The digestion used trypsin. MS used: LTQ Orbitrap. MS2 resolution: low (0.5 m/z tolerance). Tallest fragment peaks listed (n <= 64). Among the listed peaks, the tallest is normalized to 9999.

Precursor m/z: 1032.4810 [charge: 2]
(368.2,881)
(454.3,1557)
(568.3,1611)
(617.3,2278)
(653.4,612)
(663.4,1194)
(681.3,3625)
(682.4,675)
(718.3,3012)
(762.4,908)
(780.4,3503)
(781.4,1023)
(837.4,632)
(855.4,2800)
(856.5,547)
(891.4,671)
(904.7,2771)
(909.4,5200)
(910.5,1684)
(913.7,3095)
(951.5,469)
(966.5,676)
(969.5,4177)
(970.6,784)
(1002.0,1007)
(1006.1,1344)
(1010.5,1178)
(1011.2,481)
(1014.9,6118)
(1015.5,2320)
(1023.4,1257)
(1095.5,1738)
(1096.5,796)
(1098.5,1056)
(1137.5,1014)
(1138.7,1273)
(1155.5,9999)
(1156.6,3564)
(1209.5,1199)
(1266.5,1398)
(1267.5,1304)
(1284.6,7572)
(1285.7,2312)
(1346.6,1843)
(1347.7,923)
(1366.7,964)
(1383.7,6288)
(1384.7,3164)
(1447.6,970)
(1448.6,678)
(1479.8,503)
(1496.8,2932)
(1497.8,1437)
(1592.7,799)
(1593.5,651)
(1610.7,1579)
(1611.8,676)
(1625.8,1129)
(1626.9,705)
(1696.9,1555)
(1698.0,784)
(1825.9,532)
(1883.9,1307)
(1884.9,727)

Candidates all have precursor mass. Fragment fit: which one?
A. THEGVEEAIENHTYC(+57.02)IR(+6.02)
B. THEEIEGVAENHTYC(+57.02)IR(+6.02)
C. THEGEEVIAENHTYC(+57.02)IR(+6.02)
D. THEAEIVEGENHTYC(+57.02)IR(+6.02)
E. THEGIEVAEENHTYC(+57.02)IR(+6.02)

Answer: D

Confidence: near certain
Ions assigned: 454.3 is y3, 617.3 is y4, 718.3 is y5, 855.4 is y6, 969.5 is y7, 1098.5 is y8, 1155.5 is y9, 1284.6 is y10, 1383.7 is y11, 1496.8 is y12, 1625.8 is y13, 1696.9 is y14, 1825.9 is y15, 913.7 is y15(2+), 368.2 is b3, 568.3 is b5, 681.3 is b6, 780.4 is b7, 909.4 is b8, 966.5 is b9, 1095.5 is b10, 1209.5 is b11, 1346.6 is b12, 1447.6 is b13, 1610.7 is b14, 1883.9 is b16, 837.4 is y6-H2O, 951.5 is y7-H2O, 1137.5 is y9-H2O, 1266.5 is y10-H2O, 1366.7 is y11-NH3, 1479.8 is y12-NH3, 904.7 is y15-H2O(2+), 663.4 is b6-H2O, 762.4 is b7-H2O, 891.4 is b8-H2O, 1592.7 is b14-H2O, 653.4 is a6, 1023.4 is prec-H2O(2+), 682.4 is b6 13C, 781.4 is b7 13C, 856.5 is y6 13C, 910.5 is b8 13C, 970.6 is y7 13C, 1096.5 is b10 13C, 1156.6 is y9 13C, 1267.5 is y10-H2O 13C, 1285.7 is y10 13C, 1347.7 is b12 13C, 1384.7 is y11 13C, 1448.6 is b13 13C, 1497.8 is y12 13C, 1593.5 is b14-H2O 13C, 1611.8 is b14 13C, 1626.9 is y13 13C, 1698.0 is y14 13C, 1884.9 is b16 13C